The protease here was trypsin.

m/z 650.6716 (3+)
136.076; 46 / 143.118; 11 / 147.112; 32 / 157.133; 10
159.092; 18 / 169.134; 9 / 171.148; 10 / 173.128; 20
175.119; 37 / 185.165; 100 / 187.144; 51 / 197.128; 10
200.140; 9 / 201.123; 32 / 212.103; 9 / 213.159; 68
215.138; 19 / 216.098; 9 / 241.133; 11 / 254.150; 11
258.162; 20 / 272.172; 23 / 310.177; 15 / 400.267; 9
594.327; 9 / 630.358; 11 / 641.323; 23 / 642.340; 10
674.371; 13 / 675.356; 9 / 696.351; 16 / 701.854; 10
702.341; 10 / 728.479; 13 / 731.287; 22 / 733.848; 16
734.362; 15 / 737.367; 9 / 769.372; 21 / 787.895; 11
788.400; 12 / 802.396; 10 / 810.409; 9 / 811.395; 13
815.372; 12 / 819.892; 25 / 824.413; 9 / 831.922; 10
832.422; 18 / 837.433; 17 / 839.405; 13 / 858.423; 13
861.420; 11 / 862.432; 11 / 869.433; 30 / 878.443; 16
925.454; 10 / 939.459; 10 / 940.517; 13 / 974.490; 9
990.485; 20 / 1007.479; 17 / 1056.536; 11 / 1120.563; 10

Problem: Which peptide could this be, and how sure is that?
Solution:
1. IVVTATNMLETM(+15.99)TEKPR [confident]

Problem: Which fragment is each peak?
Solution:
mz,ion
185.165,a2
213.159,b2
175.119,y1
869.433,y15^2
819.892,y14^2
272.172,y2
769.372,y13^2
837.433,y15-CH4SO^2
1007.479,y8
733.848,y12^2
878.443,y7
788.400,y14-CH4SO^2 M+1
862.432,y7-NH3 M+1
630.358,y5
861.420,y7-NH3
787.895,y14-CH4SO^2
1120.563,y9
701.854,y12-CH4SO^2
737.367,y13-CH4SO^2
400.267,y3